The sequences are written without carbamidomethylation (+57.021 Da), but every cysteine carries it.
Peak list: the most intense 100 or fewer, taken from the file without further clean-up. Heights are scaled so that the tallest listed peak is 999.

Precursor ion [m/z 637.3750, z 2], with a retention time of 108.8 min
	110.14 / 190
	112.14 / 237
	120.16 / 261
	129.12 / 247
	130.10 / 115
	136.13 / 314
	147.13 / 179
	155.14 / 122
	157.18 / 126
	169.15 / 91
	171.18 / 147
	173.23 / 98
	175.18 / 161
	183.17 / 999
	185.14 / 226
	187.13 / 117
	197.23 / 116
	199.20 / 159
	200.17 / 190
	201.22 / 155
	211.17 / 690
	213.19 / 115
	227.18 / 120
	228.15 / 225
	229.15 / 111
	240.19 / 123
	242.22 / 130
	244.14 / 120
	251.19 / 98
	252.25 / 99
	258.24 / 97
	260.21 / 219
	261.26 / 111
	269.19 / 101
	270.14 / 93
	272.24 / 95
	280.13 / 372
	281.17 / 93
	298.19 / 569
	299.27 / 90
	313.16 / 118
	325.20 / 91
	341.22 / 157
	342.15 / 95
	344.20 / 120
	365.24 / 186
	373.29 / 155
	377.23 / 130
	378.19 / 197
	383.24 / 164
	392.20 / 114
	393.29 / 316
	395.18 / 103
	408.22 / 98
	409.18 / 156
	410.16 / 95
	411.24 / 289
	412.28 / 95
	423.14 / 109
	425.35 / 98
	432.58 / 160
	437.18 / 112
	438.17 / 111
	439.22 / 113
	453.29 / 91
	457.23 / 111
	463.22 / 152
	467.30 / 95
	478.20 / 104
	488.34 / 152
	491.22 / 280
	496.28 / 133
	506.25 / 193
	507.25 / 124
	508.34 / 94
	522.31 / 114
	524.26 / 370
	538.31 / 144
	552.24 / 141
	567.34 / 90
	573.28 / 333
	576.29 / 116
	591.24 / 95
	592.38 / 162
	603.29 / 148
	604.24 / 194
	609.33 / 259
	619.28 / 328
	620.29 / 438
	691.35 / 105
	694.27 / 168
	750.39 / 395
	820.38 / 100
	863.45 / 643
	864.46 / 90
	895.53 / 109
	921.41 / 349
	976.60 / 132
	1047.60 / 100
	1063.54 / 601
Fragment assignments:
- y1 +K, 147.13
- y2 +L, 260.21
- y3 +I, 373.29
- y4 +D, 488.34
- y5 +D, 603.29
- y6 +F, 750.39
- y7 +I, 863.45
- y8 +I, 976.60
- y9 +S, 1063.54
- b2 +(+26)-LA, 211.17
- b3 +S, 298.19
- b4 +I, 411.24
- b5 +I, 524.26
- y1-H2O, 129.12
- y2-H2O, 242.22
- b3-H2O, 280.13
- b4-H2O, 393.29
- a1, 112.14
- a2, 183.17
- a4, 383.24
- F immonium, 120.16
- b4 13C, 412.28
- y7 13C, 864.46
Shortlist: {"(+26)-LASIIFDDILK": "very likely"}
PTMs: an acetaldehyde adduct on the N-terminus; Bonds covered: 9 of 10; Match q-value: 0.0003; Measured neutral mass: 1272.735 Da; Stretches of unproven order: L1-A2

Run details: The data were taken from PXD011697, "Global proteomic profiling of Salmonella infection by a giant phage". Sample: Salmonella phage SPN3US. The sample: material: cells; medium: M9CA medium with glucose. The sample was digested using trypsin. The mass spectrometer was Orbitrap Fusion Lumos. The fragment scans are low resolution (about ±0.5 m/z).